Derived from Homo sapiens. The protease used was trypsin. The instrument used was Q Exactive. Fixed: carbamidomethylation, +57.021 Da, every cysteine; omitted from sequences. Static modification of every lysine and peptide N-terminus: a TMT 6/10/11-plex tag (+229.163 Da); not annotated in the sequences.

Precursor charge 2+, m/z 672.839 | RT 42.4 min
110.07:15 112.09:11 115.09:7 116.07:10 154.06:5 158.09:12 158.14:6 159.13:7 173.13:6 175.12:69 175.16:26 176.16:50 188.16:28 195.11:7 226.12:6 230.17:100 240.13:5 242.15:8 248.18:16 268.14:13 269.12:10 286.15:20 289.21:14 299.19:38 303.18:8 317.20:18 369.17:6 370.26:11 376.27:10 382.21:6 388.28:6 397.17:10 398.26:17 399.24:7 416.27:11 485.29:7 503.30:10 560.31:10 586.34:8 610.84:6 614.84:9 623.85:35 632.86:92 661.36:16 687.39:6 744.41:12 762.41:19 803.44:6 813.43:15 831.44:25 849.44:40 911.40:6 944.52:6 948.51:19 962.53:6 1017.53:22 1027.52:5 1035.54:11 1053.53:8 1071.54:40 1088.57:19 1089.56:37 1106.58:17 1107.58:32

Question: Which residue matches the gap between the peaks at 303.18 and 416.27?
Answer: The separation is 113.09, consistent with leucine or isoleucine (L/I) at residue mass 113.08.

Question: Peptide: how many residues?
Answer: Residue count: 10.

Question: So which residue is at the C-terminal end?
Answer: Arginine, symbol R.

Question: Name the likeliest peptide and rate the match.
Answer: S(ph)VSTTGSLQR
Conf.: very high
Other candidates: nothing close

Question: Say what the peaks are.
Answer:
230.17 intact tag
175.12 y1
849.44 y8
623.85 p-98^2+
831.44 b7-98
286.15 y2-17
948.51 y9
762.41 y7
398.26 b2-98
661.36 y6
744.41 b6-98
158.09 y1-17
112.09 imm R-17
416.27 y3
503.30 y4
397.17 b1
560.31 y5
303.18 y2
586.34 b4-98
399.24 y3-17
485.29 b3-98
687.39 b5-98
911.40 b7-18
944.52 b8-98
369.17 a1

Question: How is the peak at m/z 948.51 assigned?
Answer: m/z 948.51 is due to y9, that is, the last 9 residues (VSTTGSLQR), charge 1+.

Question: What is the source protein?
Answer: CLIP-associating protein 1 (CLASP1, Q7Z460), residues 588 to 597.